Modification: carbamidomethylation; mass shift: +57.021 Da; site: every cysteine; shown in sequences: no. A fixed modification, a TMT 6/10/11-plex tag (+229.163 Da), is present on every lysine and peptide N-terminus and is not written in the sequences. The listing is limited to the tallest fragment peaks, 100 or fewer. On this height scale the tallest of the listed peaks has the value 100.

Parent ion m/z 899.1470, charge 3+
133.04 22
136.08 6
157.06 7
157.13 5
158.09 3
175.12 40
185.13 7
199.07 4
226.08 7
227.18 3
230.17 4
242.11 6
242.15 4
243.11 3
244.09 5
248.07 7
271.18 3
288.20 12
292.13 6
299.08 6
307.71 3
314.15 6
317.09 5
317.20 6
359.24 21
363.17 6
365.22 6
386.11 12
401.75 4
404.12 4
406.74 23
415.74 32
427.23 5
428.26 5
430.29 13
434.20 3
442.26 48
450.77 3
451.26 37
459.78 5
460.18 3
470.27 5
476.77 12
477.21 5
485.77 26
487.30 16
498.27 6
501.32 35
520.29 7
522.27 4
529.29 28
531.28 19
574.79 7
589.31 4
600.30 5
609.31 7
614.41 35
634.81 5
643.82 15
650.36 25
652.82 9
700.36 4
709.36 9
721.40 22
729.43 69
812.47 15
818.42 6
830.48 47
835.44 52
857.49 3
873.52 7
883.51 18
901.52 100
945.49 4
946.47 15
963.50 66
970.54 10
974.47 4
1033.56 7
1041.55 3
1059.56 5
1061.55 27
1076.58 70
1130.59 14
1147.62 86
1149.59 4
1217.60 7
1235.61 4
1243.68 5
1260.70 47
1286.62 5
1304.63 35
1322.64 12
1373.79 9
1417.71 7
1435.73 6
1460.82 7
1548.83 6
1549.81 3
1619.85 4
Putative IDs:
1. SIALDTACSSSLLALQNAYQAIR (confidence 0.99)
Elemental formula: C113[13C]4H196N31[15N]O38S; Calculated monoisotopic mass: 2694.4214 Da; Precursor error: -0.8 ppm; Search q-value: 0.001; Protein: Fatty acid synthase (FASN, A0ABI7YDG3); Position in protein: 307-329; Protein's organism: Felis catus; Precursor neutral mass: 2694.419 Da
Annotation: [(901.52, "b7"), (1147.62, "y10"), (1076.58, "y9"), (729.43, "b5"), (963.50, "y8"), (835.44, "y7"), (830.48, "b6"), (1260.70, "y11"), (175.12, "y1"), (1304.63, "b11-H2O"), (614.41, "b4"), (501.32, "b3"), (1061.55, "b8"), (650.36, "y5"), (133.04, "Imm-C(cam)"), (721.40, "y6"), (359.24, "y3"), (883.51, "b7-H2O"), (487.30, "y4"), (812.47, "b6-H2O"), (946.47, "y8-NH3"), (430.29, "b2"), (1322.64, "b11"), (288.20, "y2"), (1373.79, "y12"), (1033.56, "a8"), (1417.71, "b12-H2O"), (248.07, "internal CS"), (1460.82, "y13"), (1217.60, "b10-H2O"), (185.13, "internal IA"), (873.52, "a7"), (1435.73, "b12"), (818.42, "y7-NH3"), (314.15, "internal QNA"), (1548.83, "b13"), (363.17, "internal AYQ"), (292.13, "internal YQ"), (317.20, "b1"), (136.08, "Imm-Y"), (470.27, "y4-NH3"), (1059.56, "y9-NH3"), (427.23, "internal ALQN"), (157.13, "internal IA-CO"), (1243.68, "y11-NH3"), (477.21, "internal QNAY"), (1235.61, "b10"), (242.15, "internal LQ"), (230.17, "cleaved tag"), (1619.85, "b14"), (243.11, "internal QN"), (271.18, "y2-NH3"), (158.09, "y1-NH3"), (434.20, "internal AYQA"), (227.18, "internal LL")]

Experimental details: This one is from Felis catus. The sample: material: kidney medulla. The proteins were cleaved with trypsin. Tandem mass spectra were obtained on Orbitrap Fusion Lumos.